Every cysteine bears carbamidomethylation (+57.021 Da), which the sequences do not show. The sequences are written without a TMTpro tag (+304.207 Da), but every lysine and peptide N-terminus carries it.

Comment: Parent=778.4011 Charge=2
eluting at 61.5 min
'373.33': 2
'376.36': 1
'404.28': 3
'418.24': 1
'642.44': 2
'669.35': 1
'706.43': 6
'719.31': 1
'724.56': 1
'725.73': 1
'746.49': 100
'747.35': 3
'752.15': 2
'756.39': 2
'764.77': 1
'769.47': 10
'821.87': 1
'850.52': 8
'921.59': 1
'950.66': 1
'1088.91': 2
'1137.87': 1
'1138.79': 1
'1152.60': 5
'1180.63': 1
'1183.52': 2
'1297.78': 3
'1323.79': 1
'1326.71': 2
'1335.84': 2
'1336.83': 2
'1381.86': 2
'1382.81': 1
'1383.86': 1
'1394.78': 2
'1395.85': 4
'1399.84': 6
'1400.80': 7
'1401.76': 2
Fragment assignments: 373.33 is y_3 +VVR; 706.43 is y_6 +AM[Oxidation]D; 1152.60 is y_10; 404.28 is b_1 +V; 850.52 is b_5; 921.59 is b_6 +A; 1183.52 is b_8 +M[Oxidation]D; 1381.86 is b_10 +VV; 769.47 is precursor-H2O^2; 1382.81 is b_10 M+1
Peptide: VTTEDAM[Oxidation]DVVR
Confidence: very high, 99%
Mods: oxidation on M7
Chemical formula: C58[13C]7H111N15[15N]2O24S
Theoretical neutral mass: 1554.7884 Da
Intensity explained: 21%
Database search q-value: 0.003
Protein's organism: Streptomyces venezuelae
Neutral mass: 1554.788 Da
Residues whose order the peaks leave open: T2-D5, M7-D8

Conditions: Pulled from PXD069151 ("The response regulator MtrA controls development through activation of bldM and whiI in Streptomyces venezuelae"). Taxon: Streptomyces venezuelae. Mycelium from 5-day agar colonies lysed (SDS, French press, boiling), methanol/chloroform precipitated, trypsin digested, TMT16plex (12 channels) labelled, pooled, high-pH reversed-phase fractionated, analysed on Orbitrap Eclipse with RTS. Recorded for this sample: strain: NRRL B-65442; material: mycelium from agar colonies; time: 5 days; mixed channels: wild type and mtrA deletion, each on MYM agar and R2YE agar; genome: NZ_CP018074.1. Protease: trypsin. Instrument and fragmentation method: Orbitrap Eclipse, CID. Fragment m/z values are accurate only to about 0.5.